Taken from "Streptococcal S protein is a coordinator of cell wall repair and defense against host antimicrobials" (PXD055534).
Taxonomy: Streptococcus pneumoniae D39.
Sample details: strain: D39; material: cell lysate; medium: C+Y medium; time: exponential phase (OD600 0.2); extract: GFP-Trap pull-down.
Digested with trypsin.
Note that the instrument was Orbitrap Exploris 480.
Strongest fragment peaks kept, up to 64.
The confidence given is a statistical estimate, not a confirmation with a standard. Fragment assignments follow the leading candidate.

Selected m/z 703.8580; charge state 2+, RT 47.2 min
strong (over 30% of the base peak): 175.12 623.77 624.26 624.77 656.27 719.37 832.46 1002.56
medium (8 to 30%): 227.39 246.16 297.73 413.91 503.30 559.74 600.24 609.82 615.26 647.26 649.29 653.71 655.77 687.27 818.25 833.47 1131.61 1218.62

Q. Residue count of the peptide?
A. 13 residues.

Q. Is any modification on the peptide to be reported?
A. No, none.

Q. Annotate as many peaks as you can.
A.
| m/z | ion |
|---|---|
| 175.12 | y1 +R |
| 246.16 | y2 +A |
| 503.30 | y4 +KE |
| 719.37 | y6 +TD |
| 832.46 | y7 +L |
| 1002.56 | y9 +GL |
| 1131.61 | y10 +E |
| 1218.62 | y11 +S |
| 609.82 | y11^2+ |

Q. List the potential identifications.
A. STSEGLLTDKEAR
Confidence in the match: 0.99
Other contenders: nothing close

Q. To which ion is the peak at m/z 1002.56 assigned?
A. The peak at m/z 1002.56 is y9: the last 9 residues (GLLTDKEAR), charge 1+.